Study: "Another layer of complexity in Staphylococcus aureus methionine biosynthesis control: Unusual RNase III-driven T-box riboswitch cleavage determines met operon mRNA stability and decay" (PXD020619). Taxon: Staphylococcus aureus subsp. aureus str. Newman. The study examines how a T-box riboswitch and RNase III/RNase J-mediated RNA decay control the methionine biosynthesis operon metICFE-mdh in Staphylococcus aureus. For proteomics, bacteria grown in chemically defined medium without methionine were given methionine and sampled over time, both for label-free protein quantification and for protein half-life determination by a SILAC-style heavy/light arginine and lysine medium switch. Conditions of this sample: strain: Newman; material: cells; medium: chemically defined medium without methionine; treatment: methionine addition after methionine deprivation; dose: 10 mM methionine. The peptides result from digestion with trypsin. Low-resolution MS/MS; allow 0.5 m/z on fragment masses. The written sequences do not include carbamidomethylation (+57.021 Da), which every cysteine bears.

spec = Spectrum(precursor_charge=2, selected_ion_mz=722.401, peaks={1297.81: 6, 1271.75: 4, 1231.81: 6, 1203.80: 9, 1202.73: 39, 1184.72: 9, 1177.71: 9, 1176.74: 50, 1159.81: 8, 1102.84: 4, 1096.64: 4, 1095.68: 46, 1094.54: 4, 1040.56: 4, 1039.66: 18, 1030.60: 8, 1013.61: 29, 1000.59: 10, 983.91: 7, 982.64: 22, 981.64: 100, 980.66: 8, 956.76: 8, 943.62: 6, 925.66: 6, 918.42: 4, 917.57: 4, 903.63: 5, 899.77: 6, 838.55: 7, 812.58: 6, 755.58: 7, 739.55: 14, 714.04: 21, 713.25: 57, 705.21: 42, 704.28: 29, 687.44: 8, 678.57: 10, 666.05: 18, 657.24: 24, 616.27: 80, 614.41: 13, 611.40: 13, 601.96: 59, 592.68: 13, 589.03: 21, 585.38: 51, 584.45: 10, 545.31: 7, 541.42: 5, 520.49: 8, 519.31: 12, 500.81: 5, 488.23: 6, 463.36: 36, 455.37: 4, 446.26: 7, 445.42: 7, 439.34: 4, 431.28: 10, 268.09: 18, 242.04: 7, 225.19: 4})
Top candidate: not identified